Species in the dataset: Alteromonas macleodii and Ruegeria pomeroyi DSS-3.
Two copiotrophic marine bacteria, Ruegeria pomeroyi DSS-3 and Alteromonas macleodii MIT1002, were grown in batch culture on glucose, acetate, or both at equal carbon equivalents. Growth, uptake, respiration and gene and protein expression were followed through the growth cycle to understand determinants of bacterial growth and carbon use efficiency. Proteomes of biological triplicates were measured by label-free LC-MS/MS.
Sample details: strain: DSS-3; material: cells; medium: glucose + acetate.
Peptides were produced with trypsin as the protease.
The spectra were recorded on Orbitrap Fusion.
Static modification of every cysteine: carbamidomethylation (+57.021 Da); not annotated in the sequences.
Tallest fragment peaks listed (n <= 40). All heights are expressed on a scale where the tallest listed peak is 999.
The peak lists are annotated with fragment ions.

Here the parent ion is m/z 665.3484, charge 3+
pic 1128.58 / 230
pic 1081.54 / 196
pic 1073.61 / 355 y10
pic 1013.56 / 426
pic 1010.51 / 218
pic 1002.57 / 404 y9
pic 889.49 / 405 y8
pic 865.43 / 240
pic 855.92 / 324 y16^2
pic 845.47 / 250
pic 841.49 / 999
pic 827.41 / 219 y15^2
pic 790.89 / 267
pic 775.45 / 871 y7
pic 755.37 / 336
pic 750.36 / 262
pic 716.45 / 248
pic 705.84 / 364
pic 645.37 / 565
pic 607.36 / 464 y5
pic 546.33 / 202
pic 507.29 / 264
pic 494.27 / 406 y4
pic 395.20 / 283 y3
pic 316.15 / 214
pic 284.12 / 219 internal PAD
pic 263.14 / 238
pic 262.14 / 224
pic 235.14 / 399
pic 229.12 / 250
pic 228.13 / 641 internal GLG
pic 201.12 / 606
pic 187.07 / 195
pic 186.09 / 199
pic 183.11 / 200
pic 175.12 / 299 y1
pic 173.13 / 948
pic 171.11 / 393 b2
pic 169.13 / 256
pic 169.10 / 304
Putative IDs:
1. LGLGPADCHALNPALVYGR	confident
Formula: C88H140N26O25S | Error: +1.5 ppm | Share of listed intensity explained: 37% | Bond coverage: 11 of 18 | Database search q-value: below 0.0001 | From protein: CAIB/BAIF family protein (SPO3647, Q5LMB6) | Position in protein: 92-110 | Taxon: Ruegeria pomeroyi | Stretches of unproven order: L1-G2, P5-H9, P13-A14, Y17-G18